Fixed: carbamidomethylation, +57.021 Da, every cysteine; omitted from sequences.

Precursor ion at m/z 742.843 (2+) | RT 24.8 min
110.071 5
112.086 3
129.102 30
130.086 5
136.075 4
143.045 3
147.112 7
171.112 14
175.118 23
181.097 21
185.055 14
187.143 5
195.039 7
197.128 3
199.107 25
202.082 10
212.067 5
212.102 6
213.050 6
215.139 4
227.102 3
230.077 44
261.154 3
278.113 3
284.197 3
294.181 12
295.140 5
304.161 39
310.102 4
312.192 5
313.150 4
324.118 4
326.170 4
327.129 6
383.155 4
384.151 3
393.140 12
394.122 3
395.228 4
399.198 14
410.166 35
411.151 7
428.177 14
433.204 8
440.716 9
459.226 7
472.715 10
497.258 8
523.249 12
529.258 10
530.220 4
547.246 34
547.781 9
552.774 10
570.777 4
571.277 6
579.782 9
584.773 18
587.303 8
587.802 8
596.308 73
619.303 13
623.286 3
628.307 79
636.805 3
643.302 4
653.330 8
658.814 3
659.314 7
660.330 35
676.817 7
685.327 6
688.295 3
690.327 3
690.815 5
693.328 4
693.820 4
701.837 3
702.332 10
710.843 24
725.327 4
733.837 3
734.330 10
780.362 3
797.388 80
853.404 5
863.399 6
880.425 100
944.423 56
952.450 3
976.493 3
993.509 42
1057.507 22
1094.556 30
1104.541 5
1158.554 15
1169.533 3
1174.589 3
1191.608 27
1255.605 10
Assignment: DNPTIM(+15.99)HLNEER (almost certain)
PTMs: oxidation on M6
Formula: C60H97N19O23S
Intensity explained: 82%
Bond coverage: 11 of 11
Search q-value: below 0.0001
Peak annotations: 110.071 [Imm-H], 112.086 [Imm-R-17], 171.112 [PT-28 internal], 175.118 [y1], 181.097 [PT-18 internal], 187.143 [TI-28 internal], 197.128 [TI-18 internal], 199.107 [PT internal], 202.082 [a2], 212.067 [b2-18], 212.102 [NP internal], 213.050 [b2-17], 215.139 [TI internal], 230.077 [b2], 294.181 [PTI-18 internal], 295.140 [NPT-18 internal], 304.161 [y2], 310.102 [b3-17], 312.192 [PTI internal], 313.150 [NPT internal], 327.129 [b3], 399.198 [y6^2+], 410.166 [b4-18], 411.151 [b4-17], 428.177 [b4], 433.204 [y3], 440.716 [y7-64^2+], 459.226 [PTIM(+15.99) internal], 472.715 [y7^2+], 497.258 [y8-64^2+], 523.249 [b5-18], 529.258 [y8^2+], 530.220 [y4-17], 547.246 [y4], 547.781 [y9-64^2+], 570.777 [y9-18^2+], 571.277 [y9-18^2+ M+1], 579.782 [y9^2+], 596.308 [y10-64^2+], 619.303 [y10-18^2+], 628.307 [y10^2+], 643.302 [y5-17], 653.330 [y11-64^2+], 660.330 [y5], 676.817 [y11-17^2+], 685.327 [y11^2+], 688.295 [b6], 710.843 [parent-64^2+], 733.837 [parent-18^2+], 734.330 [parent-17^2+], 780.362 [y6-17], 797.388 [y6], 880.425 [y7-64], 944.423 [y7], 993.509 [y8-64], 1057.507 [y8], 1094.556 [y9-64], 1158.554 [y9], 1191.608 [y10-64], 1255.605 [y10]

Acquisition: Organism: Prevotella intermedia ATCC 25611 = DSM 20706. Sample conditions: strain: ATCC 25611; medium: brain-heart infusion and tryptic soy broth with hemin, vitamin K and cysteine; time: 24 h growth. Digestion enzyme: trypsin. Measurements were performed with Orbitrap Fusion Lumos as the instrument.